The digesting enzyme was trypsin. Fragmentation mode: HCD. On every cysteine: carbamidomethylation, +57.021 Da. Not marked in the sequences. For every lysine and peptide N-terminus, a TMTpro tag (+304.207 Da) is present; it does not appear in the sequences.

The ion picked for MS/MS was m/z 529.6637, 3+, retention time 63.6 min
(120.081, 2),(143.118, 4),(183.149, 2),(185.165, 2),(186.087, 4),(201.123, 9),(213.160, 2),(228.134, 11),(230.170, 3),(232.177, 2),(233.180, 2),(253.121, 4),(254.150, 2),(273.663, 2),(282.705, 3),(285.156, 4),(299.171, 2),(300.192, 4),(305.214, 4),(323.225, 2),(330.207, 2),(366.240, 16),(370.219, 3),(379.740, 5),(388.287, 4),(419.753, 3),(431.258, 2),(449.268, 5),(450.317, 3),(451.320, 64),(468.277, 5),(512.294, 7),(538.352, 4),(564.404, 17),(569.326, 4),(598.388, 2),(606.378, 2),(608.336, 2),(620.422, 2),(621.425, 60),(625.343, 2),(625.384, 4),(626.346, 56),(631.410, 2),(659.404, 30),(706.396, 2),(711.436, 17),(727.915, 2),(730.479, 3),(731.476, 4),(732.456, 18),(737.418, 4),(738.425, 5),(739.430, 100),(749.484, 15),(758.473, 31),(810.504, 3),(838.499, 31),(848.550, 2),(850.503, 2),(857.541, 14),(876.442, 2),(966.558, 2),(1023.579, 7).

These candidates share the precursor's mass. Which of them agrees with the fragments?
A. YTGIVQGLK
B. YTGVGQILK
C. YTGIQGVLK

YTGIVQGLK, labeled A.

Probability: 0.99
Marked peaks:
739.43	b4
451.32	y1
621.43	y3
626.35	b3
838.50	b5
732.46	y4-NH3
564.40	y2
711.44	a4
749.48	y4
228.13	internal VQ
1023.58	b7
468.28	b1
569.33	b2
731.48	y4-H2O
186.09	internal QG
305.21	tag ion
285.16	internal VQG
810.50	a5
282.71	y2++
608.34	b3-H2O
185.17	internal IV-CO
966.56	b6
299.17	internal QGL
848.55	y5
213.16	internal IV